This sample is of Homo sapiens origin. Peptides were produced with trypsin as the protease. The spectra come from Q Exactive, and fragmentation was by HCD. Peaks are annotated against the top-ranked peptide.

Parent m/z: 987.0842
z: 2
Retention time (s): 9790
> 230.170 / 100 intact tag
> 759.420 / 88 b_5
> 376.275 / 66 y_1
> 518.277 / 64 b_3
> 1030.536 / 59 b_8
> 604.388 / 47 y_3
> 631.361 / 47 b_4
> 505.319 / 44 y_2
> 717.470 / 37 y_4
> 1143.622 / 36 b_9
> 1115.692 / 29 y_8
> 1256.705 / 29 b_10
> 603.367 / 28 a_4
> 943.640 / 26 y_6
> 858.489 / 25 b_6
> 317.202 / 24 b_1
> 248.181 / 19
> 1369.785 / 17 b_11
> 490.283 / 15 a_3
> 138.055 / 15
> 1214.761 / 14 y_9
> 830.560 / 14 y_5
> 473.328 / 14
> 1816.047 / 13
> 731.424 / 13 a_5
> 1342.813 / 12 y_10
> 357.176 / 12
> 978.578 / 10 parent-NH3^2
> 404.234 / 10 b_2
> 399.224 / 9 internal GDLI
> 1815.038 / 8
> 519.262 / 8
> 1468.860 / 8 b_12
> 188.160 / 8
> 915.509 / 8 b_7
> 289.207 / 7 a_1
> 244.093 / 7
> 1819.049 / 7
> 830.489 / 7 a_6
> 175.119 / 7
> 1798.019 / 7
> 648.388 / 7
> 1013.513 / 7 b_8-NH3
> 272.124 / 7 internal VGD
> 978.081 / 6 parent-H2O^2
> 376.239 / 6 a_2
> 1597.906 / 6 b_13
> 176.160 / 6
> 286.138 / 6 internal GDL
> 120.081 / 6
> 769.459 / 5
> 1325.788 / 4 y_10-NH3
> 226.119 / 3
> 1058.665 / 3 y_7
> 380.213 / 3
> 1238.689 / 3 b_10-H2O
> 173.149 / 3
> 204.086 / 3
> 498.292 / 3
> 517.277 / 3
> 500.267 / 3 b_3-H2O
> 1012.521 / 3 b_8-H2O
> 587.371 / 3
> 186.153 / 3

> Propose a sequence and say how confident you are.
1) [+229.1629]-SSNIQVGDLIIVEK[+229.1629] (confidence 99%)